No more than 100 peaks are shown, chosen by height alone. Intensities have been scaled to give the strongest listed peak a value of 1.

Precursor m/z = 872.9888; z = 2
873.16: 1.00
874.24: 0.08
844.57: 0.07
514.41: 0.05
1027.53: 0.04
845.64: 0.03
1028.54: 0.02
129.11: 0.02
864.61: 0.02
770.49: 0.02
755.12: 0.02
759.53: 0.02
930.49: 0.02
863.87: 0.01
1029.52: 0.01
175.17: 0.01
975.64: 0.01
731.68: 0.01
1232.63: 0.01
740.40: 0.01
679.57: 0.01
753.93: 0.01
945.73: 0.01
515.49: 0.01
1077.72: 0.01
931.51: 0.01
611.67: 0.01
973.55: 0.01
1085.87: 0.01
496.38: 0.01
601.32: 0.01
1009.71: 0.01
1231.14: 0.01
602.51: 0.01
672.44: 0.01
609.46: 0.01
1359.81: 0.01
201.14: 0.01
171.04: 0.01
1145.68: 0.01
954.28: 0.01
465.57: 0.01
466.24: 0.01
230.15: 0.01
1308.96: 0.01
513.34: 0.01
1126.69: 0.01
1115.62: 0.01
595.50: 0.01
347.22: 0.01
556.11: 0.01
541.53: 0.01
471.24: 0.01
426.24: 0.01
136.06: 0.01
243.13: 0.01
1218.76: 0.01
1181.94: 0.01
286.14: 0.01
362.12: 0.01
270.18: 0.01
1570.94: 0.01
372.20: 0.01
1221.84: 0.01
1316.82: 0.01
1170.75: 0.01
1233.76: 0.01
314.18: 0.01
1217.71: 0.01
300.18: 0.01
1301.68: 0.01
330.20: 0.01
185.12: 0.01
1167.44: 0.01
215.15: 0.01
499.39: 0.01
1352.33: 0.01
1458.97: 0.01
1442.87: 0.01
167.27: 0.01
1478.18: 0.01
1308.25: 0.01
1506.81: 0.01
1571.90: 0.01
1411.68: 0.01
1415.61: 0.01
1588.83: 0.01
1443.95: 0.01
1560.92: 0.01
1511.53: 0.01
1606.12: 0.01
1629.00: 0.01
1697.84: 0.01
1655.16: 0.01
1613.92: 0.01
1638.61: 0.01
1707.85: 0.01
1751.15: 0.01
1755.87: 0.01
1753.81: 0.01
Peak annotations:
m/z 175.17: y1 +R
m/z 513.34: y4 +PLQ
m/z 770.49: y7 +GLS
m/z 171.04: b2 +VA
m/z 270.18: b3 +V
m/z 975.64: b9
m/z 1145.68: b11 +GL
m/z 1232.63: b12 +S
m/z 1442.87: b14 +PL
m/z 1570.94: b15 +Q
m/z 286.14: y2-NH3
m/z 496.38: y4-NH3
m/z 1359.81: y12-NH3
m/z 1458.97: y13-NH3
m/z 1629.00: y15-NH3
m/z 1301.68: a13
m/z 863.87: p-H2O^2
m/z 1233.76: b12 M+1
m/z 1443.95: b14 M+1
m/z 1571.90: b15 M+1
Candidate sequences:
1. VAVVSSRFEGLSPLQR (0.90)
Share of listed intensity explained: 8% | Species: Homo sapiens | Neutral mass: 1743.963 Da | Residues the ladder does not order: V1-A2, V4-E9, G10-L11, P13-L14

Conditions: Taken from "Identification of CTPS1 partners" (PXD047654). Taxonomy: Homo sapiens. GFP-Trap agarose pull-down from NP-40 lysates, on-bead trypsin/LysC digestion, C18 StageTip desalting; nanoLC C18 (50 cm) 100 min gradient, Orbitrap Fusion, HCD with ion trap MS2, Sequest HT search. Sample details: strain: HEK293T; material: cells; extract: GFP-Trap immunoprecipitate, on-bead tryptic digest. Proteolytic enzyme: trypsin. MS/MS on Orbitrap Fusion, fragmentation by HCD. Expect fragment mass errors of up to 0.5 m/z.